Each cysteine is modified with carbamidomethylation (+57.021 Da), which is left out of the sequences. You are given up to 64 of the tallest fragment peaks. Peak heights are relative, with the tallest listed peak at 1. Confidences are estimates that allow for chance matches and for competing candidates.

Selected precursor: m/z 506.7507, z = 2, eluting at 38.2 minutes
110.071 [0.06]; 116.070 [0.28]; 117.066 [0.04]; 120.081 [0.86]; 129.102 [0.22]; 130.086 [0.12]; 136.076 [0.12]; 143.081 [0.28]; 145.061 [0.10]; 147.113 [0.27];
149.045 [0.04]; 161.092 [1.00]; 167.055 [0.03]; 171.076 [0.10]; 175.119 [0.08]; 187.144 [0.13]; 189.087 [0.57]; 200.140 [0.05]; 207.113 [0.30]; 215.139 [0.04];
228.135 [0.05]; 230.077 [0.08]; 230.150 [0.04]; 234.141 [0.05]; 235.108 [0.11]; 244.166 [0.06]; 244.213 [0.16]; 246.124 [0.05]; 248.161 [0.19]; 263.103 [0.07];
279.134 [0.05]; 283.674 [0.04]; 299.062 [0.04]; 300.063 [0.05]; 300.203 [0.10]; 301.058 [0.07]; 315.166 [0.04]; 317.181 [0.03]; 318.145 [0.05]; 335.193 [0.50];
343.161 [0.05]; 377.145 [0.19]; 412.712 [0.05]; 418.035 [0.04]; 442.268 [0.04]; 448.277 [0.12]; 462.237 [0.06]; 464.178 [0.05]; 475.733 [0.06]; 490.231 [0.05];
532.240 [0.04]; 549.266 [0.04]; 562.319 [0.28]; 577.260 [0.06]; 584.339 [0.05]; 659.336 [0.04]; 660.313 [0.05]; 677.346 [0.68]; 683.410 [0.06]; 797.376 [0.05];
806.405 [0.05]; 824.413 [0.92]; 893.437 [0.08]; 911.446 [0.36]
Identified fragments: 161.092 = a2 | 824.413 = y7 | 120.081 = imm. F | 677.346 = y6 | 189.087 = b2 | 335.193 = y3 | 911.446 = y8 | 207.113 = int SF-CO | 562.319 = y5 | 147.113 = y1 | 129.102 = y1-H2O | 377.145 = int FDN | 248.161 = y2 | 130.086 = y1-NH3 | 448.277 = y4 | 235.108 = int SF | 171.076 = b2-H2O | 230.077 = int DN | 893.437 = y8-H2O | 263.103 = int FD | 343.161 = int DNI | 806.405 = y7-H2O | 464.178 = int SFDN | 318.145 = b3-H2O | 412.712 = y7^2 | 490.231 = int FDNI | 228.135 = int NI | 200.140 = int NI-CO | 659.336 = y6-H2O | 315.166 = int NIS | 230.150 = y2-H2O | 317.181 = y3-H2O
Candidate peptides: {"TSFDNISTK": "99%"}
Modifications: none
Mass error: -0.4 ppm
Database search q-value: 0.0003
Precursor neutral mass: 1011.487 Da
Residues the ladder does not order: none

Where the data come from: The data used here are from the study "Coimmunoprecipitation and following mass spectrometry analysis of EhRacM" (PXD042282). Taxonomy: Entamoeba histolytica HM-1:IMSS. Experimental condition: strain: HM-1:IMSS; material: trophozoites; genotype: empty vector (pEhEx-HA mock); treatment: DSP crosslinking; medium: BIS medium; extract: anti-HA co-immunoprecipitation eluate. The enzyme used for digestion was trypsin. Measured on Orbitrap Fusion Lumos.